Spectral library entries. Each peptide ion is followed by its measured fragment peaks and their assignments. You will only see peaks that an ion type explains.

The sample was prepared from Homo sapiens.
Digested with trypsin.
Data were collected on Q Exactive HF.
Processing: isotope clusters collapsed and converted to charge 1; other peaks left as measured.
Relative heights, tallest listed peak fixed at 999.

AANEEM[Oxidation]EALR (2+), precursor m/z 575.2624
175.119 982 <y1+>
257.124 297 <b3+>
288.201 205 <y2+>
359.238 380 <y3+>
488.281 491 <y4+>
571.321 252 <y5-CH4SO+>
635.314 433 <y5+>
700.358 706 <y6-CH4SO+>
764.358 867 <y6+>
829.400 601 <y7-CH4SO+>
943.441 999 <y8-CH4SO+>
Probability: 0.99

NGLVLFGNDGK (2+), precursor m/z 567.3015
147.113 163 <y1+>
172.072 597 <b2+>
185.165 170 <internal LV-CO>
204.134 255 <y2+>
213.159 92 <internal LV>
257.161 135 <a3+>
267.143 69 <b3-H2O+>
268.129 200 <b3-NH3+>
270.181 69 <internal GLV>
285.155 999 <b3+>
319.162 158 <y3+>
384.222 129 <b4+>
433.204 148 <y4+>
490.225 612 <y5+>
637.292 693 <y6+>
750.378 736 <y7+>
849.452 467 <y8+>
Probability: 0.99

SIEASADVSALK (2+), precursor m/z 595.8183
147.113 108 <y1+>
159.077 42 <internal AS>
173.128 999 <a2+>
201.123 816 <b2+>
260.199 63 <y2+>
314.207 104 <y3-NH3+>
330.167 51 <b3+>
331.232 45 <y3+>
418.266 77 <y4+>
703.398 33 <y7+>
790.428 58 <y8+>
861.466 72 <y9+>
990.499 149 <y10+>
Probability: 0.99